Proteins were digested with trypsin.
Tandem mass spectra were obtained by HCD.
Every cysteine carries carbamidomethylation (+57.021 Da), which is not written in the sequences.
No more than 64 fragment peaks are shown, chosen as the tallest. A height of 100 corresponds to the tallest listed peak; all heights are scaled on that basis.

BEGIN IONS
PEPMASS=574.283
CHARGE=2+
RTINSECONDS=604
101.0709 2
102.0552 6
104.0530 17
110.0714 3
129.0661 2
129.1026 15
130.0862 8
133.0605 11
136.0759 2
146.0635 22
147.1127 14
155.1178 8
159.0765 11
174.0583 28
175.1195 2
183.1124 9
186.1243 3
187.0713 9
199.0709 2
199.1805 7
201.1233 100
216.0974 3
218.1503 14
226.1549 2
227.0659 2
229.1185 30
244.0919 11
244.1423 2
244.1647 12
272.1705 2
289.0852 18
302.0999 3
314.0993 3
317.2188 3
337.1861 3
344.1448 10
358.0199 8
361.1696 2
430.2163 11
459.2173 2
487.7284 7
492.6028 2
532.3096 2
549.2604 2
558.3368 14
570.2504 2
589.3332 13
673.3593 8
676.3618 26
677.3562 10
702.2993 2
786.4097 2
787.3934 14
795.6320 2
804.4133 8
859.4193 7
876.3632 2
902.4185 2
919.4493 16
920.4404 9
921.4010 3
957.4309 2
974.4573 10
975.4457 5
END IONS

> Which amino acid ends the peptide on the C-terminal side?
It is lysine (K).

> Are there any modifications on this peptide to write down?
Yes. Mods: deamidation on N1.

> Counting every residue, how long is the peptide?
A total of 11 residues.

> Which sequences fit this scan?
N[Deamidated]LDQSGTNVAK, probability 0.99

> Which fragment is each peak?
101.07 = immonium Q, 129.10 = y1-H2O+, 130.09 = y1-NH3+, 147.11 = y1+, 159.08 = int GT, 201.12 = a2+, 216.10 = int QS, 218.15 = y2+, 229.12 = b2+, 244.09 = int DQ, 317.22 = y3+, 344.14 = b3+, 532.31 = y5+, 589.33 = y6+, 676.36 = y7+, 786.41 = y8-H2O+, 787.39 = y8-NH3+, 902.42 = y9-NH3+, 919.45 = y9+

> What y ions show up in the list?
y1, y2, y3, y5, y6, y7 and y9.

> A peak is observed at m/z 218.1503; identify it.
The identity of the m/z 218.1503 peak is y2+: the last 2 residues (AK), charge 1+.